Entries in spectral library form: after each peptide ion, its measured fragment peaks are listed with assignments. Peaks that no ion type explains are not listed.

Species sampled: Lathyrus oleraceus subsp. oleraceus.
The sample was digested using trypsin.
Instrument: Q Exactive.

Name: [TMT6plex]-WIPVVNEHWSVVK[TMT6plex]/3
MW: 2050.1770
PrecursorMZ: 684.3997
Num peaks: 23
110.072 87 immonium H
169.134 8 int. PV-CO
197.129 9 int. PV
214.118 6 int. VN
230.170 99 intact tag
267.109 5 int. EH
296.150 5 int. HW-CO
324.146 8 int. HW
376.275 51 y1
388.255 15 a1
416.249 55 b1
475.345 27 y2
501.338 14 a2
529.334 100 b2
574.411 16 y3
661.444 55 y4
697.459 8 a4
725.455 50 b4
796.529 4 a5
824.522 7 b5
847.521 27 y5
938.568 13 b6
1067.609 19 b7
Estimated probability: 0.99

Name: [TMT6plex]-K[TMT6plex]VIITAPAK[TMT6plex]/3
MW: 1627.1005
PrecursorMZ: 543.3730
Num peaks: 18
141.102 4 int. AP-CO
169.097 4 int. AP
230.170 100 intact tag
376.275 42 y1
447.313 20 y2
559.432 31 a1
587.427 58 b1
615.403 20 y4
658.502 69 a2
686.495 80 b2
716.449 22 y5
771.579 47 a3
799.580 91 b3
829.536 10 y6
884.669 15 a4
912.662 45 b4
995.701 23 b5-H2O
1013.713 33 b5
Estimated probability: 0.99

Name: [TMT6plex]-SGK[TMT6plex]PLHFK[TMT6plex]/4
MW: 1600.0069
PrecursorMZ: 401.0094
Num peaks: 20
110.072 66 immonium H
120.081 14 immonium F
230.170 37 intact tag
257.140 3 int. HF-CO
285.134 3 int. HF
289.207 1 a1
317.202 4 b1
346.229 1 a2
374.223 5 b2
376.275 34 y1
523.344 48 y2
660.403 12 y3
703.485 49 a3
731.480 98 b3
800.539 8 a4
828.533 9 b4
913.622 100 a5
941.618 41 b5
1050.682 8 a6
1078.679 3 b6
Estimated probability: 0.99

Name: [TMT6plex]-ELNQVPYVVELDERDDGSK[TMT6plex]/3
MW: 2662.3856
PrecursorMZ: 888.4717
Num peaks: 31
136.076 4 immonium Y
228.134 6 int. LN
230.170 71 intact tag
233.128 18 int. PY-CO
243.109 13 int. NQ
261.123 28 int. PY
331.218 30 a1
356.193 8 int. LNQ
359.212 58 b1
360.192 21 int. VPY
376.275 13 y1
444.301 7 a2
459.260 4 int. VPYV
472.297 24 b2
516.206 12 int. DERD
520.329 34 y3
558.345 6 a3
586.339 44 b3
635.355 15 y4
686.403 36 a4
714.398 100 b4
750.383 13 y5
785.471 21 a5
813.467 49 b5
906.487 19 y6
1017.516 8 y7-H2O
1035.529 86 y7
1073.576 5 b7
1263.638 6 y9
1850.948 61 y14
2663.395 31 p
Estimated probability: 0.99